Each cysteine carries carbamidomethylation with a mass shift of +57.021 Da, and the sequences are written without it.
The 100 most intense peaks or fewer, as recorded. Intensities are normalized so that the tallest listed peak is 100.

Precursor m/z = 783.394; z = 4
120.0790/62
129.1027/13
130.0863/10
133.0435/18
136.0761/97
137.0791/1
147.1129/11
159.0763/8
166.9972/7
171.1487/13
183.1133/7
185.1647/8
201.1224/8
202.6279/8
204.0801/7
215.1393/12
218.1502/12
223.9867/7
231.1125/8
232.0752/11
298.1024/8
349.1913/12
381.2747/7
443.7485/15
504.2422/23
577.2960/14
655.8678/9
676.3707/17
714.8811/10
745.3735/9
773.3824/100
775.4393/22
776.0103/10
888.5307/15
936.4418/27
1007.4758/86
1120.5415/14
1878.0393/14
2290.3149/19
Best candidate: RVESATEYALCAVEAGTFTGEIVVLDMAK
Match probability: 90%
Matched intensity: 76%
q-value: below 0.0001
Order not shown by the fragments: R1-E7, L10-E21, L25-D26
Identified fragments: b2-NH3++ at 120.08 | y1-H2O at 129.10 | y1-NH3 at 130.09 | immonium C(cam) at 133.04 | immonium Y at 136.08 | immonium Y isotope at 137.08 | y1 at 147.11 | internal SA at 159.08 | y2-NH3 at 201.12 | internal CA-CO at 204.08 | y2 at 218.15 | internal CA at 232.08 | y3 at 349.19 | b9++ at 504.24 | y5 at 577.30 | y6 at 676.37 | b7 at 773.38 | y7 at 775.44 | y8 at 888.53 | b8 at 936.44 | b9 at 1007.48

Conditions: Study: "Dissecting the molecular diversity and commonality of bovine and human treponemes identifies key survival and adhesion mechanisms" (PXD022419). Experimental condition: material: cell pellet. The sample was digested using trypsin. Measured on Q Exactive.